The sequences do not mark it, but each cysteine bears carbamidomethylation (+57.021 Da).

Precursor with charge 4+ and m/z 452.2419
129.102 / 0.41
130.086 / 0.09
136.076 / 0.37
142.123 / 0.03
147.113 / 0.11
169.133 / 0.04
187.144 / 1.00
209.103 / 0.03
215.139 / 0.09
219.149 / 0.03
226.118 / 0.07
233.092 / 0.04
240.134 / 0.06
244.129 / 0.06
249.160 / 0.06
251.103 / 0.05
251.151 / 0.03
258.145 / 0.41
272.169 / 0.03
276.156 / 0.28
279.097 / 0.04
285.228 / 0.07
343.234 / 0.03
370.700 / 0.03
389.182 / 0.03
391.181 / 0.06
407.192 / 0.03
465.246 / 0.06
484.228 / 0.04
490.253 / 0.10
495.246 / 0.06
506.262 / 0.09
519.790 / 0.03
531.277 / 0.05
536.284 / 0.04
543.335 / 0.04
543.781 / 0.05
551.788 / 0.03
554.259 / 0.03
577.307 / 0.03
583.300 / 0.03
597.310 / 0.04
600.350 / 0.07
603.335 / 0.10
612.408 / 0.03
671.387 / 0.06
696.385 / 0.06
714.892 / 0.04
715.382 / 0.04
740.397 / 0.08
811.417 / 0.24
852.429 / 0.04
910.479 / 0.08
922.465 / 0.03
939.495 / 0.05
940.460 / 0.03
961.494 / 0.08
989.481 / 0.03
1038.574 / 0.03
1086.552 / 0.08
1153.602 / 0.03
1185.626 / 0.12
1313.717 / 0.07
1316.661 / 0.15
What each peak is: 187.144 is a2; 258.145 is y2-H2O; 129.102 is y1-H2O; 136.076 is imm(Y); 276.156 is y2; 811.417 is y7; 1185.626 is y10; 147.113 is y1; 490.253 is y4; 603.335 is y5; 506.262 is int(YDKV); 130.086 is y1-NH3; 215.139 is b2; 1086.552 is y9; 740.397 is y6; 1313.717 is y11; 391.181 is y3; 465.246 is int(HIVD); 244.129 is int(DK); 543.781 is y9 2+; 251.103 is int(YD-CO); 531.277 is y13 3+; 939.495 is y8; 279.097 is int(YD); 484.228 is int(FQAH); 407.192 is int(YDK); 370.700 is y6 2+; 209.103 is int(AH); 922.465 is y8-NH3; 251.151 is int(HI)
Candidates, best first:
#1 TLYDKVFQAHIVDEK: 0.99
Modifications: none
Formula: C83H128N20O25
Monoisotopic mass: 1804.9359 Da
Precursor mass error: +1.4 ppm
Explained intensity: 73%
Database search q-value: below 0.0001
Measured neutral mass: 1804.938 Da
Residues the ladder does not order: T1-L2, Y3-D4

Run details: The sample was obtained from Sordaria macrospora. Sample conditions: strain: R19027 (wild type); genotype: wild type; genome: PRJNA391581; material: mycelium; time: 7 days; medium: BMM liquid medium; method: trypsin digestion, pH 8. Peptides were produced with trypsin as the protease.